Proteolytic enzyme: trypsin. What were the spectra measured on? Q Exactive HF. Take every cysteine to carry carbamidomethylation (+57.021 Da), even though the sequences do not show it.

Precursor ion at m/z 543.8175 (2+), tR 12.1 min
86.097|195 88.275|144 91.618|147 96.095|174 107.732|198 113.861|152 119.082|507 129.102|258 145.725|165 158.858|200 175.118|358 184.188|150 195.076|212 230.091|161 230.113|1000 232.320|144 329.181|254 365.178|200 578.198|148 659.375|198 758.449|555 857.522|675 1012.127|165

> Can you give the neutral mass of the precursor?
Neutral mass: 1085.620 Da; formula: (m/z − 1.00728) × 2.

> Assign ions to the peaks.
y1 +R 175.118 | y5 659.375 | y6 +V 758.449 | y7 +V 857.522 | b2 +TQ 230.113 | b3 +V 329.181 | imm L/I 86.097

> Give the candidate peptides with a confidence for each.
1) TQVVENLKR, almost certain

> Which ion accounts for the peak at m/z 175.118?
The peak at m/z 175.118 belongs to y1, i.e. the last residue (R), charge 1+.

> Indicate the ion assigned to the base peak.
The annotation at m/z 230.113 is b2, which stands for the first 2 residues (TQ), charge 1+.

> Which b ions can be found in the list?
b2 and b3.

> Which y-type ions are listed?
y1, y5, y6 and y7.